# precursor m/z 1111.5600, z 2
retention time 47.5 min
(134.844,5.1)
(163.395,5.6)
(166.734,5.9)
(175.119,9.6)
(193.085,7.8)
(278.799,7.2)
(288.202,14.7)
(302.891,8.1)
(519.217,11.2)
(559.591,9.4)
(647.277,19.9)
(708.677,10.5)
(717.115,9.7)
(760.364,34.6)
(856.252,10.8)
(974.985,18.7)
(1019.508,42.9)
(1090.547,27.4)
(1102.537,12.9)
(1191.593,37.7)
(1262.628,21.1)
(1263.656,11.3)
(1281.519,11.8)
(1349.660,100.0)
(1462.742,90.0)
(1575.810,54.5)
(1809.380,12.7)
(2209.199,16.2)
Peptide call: AAMSSAQIISATAFHSSMALAR (fairly high)
Elemental formula: C94H156N28O30S2 | Monoisotopic mass: 2221.0984 Da | Error: +3.2 ppm | Matched intensity: 77% | From protein: Transcriptional enhancer factor TEF-3 (TEAD4, Q15561) | Location: 131-152 | Taxon: Homo sapiens | Order not shown by the fragments: A1-M3, S4-A6, F14-A21
Annotation: 175.119 -> y1; 519.217 -> b6; 647.277 -> b7; 760.364 -> b8; 974.985 -> y19^2; 1019.508 -> y9; 1090.547 -> y10; 1102.537 -> p-H2O^2; 1191.593 -> y11; 1262.628 -> y12; 1349.660 -> y13; 1462.742 -> y14; 1575.810 -> y15

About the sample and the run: The specimen is from Homo sapiens. The peptide ions were fragmented by HCD.